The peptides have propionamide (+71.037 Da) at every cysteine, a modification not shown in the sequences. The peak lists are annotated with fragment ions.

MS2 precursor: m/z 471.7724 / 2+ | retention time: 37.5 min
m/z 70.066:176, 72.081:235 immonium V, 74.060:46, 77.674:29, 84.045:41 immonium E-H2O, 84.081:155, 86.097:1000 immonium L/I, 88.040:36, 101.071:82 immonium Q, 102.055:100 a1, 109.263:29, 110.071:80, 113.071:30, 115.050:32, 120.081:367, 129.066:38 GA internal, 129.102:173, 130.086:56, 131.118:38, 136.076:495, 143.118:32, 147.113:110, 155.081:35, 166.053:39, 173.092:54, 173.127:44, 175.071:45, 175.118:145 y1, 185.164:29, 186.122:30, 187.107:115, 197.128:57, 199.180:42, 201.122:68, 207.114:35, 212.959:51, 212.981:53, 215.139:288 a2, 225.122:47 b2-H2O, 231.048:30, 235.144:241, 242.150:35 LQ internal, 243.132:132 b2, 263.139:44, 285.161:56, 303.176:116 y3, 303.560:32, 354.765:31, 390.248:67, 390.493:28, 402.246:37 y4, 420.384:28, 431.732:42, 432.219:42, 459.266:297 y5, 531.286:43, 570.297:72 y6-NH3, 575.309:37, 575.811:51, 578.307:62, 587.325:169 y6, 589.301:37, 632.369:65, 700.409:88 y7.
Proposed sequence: ELLQGVGAR
Estimated confidence: 0.99
Modified residues: none
Calculated mass: 941.5294 Da
Matched intensity: 45%
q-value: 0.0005
Measured neutral mass: 941.530 Da
Residues the ladder does not order: E1-L2, G7-A8

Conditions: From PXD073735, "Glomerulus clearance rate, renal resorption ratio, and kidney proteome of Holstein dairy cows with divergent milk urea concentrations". Species: Bos taurus. Conditions of this sample: strain: German Holstein; material: kidney cortex and medulla; medium: total mixed ration, 15% crude protein. Digestion: trypsin. MS/MS acquired on Q Exactive HF.